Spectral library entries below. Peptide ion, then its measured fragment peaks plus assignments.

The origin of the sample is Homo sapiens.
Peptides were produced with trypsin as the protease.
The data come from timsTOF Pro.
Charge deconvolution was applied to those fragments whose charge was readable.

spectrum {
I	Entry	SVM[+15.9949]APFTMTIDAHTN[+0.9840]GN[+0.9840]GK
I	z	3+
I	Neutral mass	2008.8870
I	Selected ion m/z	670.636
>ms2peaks
245.126	3 (internal PF)
270.139	4
282.142	2
316.134	9 (b3-H2O)
334.141	14 (b3)
341.183	5 (b4-CH4SO)
346.145	4
346.176	8 (internal PFT)
376.181	11 (y4)
405.179	7 (b4)
435.201	3
460.207	4
477.213	3 (internal PFTM)
491.203	3 (y5)
491.237	3
546.298	3
547.238	2
560.249	3
561.264	3
565.262	2 (y11++)
578.264	3 (internal PFTMT)
592.261	6 (y6)
602.936	7
639.313	2
639.770	4
664.643	3 (precursor-H2O+++)
673.310	3
681.319	3
722.323	3
728.335	2
729.317	5 (y7)
754.707	2
754.830	4 (y14++)
755.346	10
795.869	2
801.354	4
803.462	3
804.858	6
820.874	2
829.879	4 (y16-H2O++)
840.383	4
879.425	2
881.379	2 (b8)
898.381	2
903.406	3 (y17-H2O++)
905.418	3
913.913	4
915.388	11 (y9)
916.376	5
951.467	2
993.462	3
1029.444	4
1129.508	7 (y11)
1206.616	3
1260.550	5 (y12)
1260.568	4
1302.565	3
1587.716	9 (y15-H2O)
1605.728	100 (y15)
1605.743	6
1676.754	33 (y16)
1759.802	7 (y17-CH4SO)
1823.810	32 (y17)
1922.870	5 (y18)
}
Probability: 98%

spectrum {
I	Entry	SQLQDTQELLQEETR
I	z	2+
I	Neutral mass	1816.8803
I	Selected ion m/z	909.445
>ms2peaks
216.096	7 (b2)
329.178	7 (b3)
343.169	3
357.175	3 (internal LQD)
400.163	4
405.209	8 (y3)
414.235	5
426.268	3
439.219	4
442.229	7
458.239	8
473.200	5 (internal QDTQ)
483.250	3
506.271	3
527.246	3
533.264	3
534.247	14 (y4)
536.247	3
555.247	4 (b5-NH3)
569.264	3
572.257	3 (b5)
573.273	4
585.215	3
632.342	5
662.311	33 (y5)
663.373	3
673.317	4 (b6)
681.358	6
688.815	3
706.365	3
736.858	3 (y12-NH3++)
745.380	4
745.865	6
757.391	3 (y6-H2O)
775.392	22 (y6)
795.376	4
801.382	6 (b7)
809.420	3
812.453	4
833.463	5
866.935	4
888.480	19 (y7)
891.423	2
901.953	5
911.861	3
913.395	3 (b8-NH3)
930.412	8 (b8)
1006.414	11
1007.404	5
1017.524	20 (y8)
1025.484	4 (b9-H2O)
1043.506	4 (b9)
1048.067	3
1145.580	15 (y9)
1176.512	5
1246.629	10 (y10)
1263.547	8
1265.565	3
1489.724	8 (y12)
1576.821	8
1602.810	14 (y13)
1799.885	8
1817.896	20 (precursor)
1819.937	100
}
Probability: 99%

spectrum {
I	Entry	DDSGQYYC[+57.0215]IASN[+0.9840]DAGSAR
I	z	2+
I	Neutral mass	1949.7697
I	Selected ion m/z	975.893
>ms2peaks
253.092	5
318.091	17 (b3)
390.210	5 (y4)
391.221	6
392.139	10
409.182	5
417.212	7
436.178	6
461.242	13 (y5)
465.182	8
467.151	6
485.155	10 (b5-H2O)
495.182	5
496.762	4
503.171	39 (b5)
504.188	7
509.247	6
512.213	5 (internal GQYY)
563.250	9
576.274	10 (y6)
583.306	7
614.192	4
621.220	11
638.245	12 (a6)
645.256	4
648.221	5 (b6-H2O)
666.239	36 (b6)
691.302	64 (y7)
739.814	5
760.321	6 (y8-H2O)
770.292	5
776.293	5
778.332	84 (y8)
794.270	9
811.299	10 (b7-H2O)
812.280	11 (b7-NH3)
825.212	5
829.303	59 (b7)
849.372	100 (y9)
930.453	7
934.909	5
954.576	6
958.382	5
962.459	32 (y10)
966.902	9 (precursor-H2O++)
972.323	5 (b8-NH3)
977.784	7
989.346	7 (b8)
1012.409	6
1064.513	5
1102.422	26 (b9)
1105.460	11 (y11-NH3)
1114.221	9
1122.484	38 (y11)
1161.851	6
1171.861	4
1173.456	9 (b10)
1175.457	7
1261.490	4
1285.561	29 (y12)
1448.618	17 (y13)
1467.110	4
1950.789	86 (precursor)
2571.105	14
}
Probability: 99%